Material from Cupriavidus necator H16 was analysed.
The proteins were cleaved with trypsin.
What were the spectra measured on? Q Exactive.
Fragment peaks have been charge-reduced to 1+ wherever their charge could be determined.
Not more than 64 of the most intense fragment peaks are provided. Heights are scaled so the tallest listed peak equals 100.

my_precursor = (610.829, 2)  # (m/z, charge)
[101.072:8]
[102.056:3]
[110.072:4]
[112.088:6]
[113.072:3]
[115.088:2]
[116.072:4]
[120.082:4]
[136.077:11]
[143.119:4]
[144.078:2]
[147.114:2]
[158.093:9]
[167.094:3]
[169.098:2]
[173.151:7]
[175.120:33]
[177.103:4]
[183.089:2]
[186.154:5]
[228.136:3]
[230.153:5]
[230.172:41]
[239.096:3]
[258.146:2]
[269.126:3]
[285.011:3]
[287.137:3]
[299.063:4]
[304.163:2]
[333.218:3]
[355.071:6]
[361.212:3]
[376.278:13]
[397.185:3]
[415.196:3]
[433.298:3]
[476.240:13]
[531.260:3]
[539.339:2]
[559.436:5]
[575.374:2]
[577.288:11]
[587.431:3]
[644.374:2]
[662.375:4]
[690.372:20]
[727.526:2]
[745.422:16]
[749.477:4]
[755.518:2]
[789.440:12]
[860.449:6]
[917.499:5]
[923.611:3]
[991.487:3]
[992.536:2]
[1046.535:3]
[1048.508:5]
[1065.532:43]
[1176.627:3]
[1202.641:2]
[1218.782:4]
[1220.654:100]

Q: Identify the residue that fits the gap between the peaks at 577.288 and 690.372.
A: A gap of 113.084 fits leucine or isoleucine (L/I), residue mass 113.084.

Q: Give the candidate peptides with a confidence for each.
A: (+229.16)-MDTLVQER - high

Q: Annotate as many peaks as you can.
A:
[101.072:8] immonium Q
[102.056:3] immonium E
[110.072:4] unknown
[112.088:6] immonium R-NH3
[113.072:3] unknown
[115.088:2] unknown
[116.072:4] unknown
[120.082:4] unknown
[136.077:11] unknown
[143.119:4] unknown
[144.078:2] unknown
[147.114:2] unknown
[158.093:9] y1-NH3
[167.094:3] unknown
[169.098:2] unknown
[173.151:7] unknown
[175.120:33] y1
[177.103:4] unknown
[183.089:2] unknown
[186.154:5] unknown
[228.136:3] unknown
[230.153:5] unknown
[230.172:41] whole tag
[239.096:3] unknown
[258.146:2] unknown
[269.126:3] unknown
[285.011:3] unknown
[287.137:3] y2-NH3
[299.063:4] unknown
[304.163:2] y2
[333.218:3] a1
[355.071:6] unknown
[361.212:3] b1
[376.278:13] unknown
[397.185:3] unknown
[415.196:3] y3-NH3
[433.298:3] unknown
[476.240:13] b2
[531.260:3] unknown
[539.339:2] unknown
[559.436:5] unknown
[575.374:2] unknown
[577.288:11] b3
[587.431:3] unknown
[644.374:2] y5
[662.375:4] a4
[690.372:20] b4
[727.526:2] unknown
[745.422:16] y6
[749.477:4] unknown
[755.518:2] unknown
[789.440:12] b5
[860.449:6] y7
[917.499:5] b6
[923.611:3] unknown
[991.487:3] unknown
[992.536:2] unknown
[1046.535:3] b7
[1048.508:5] unknown
[1065.532:43] unknown
[1176.627:3] unknown
[1202.641:2] unknown
[1218.782:4] unknown
[1220.654:100] precursor

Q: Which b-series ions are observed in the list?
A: b1, b2, b3, b4, b5, b6 and b7.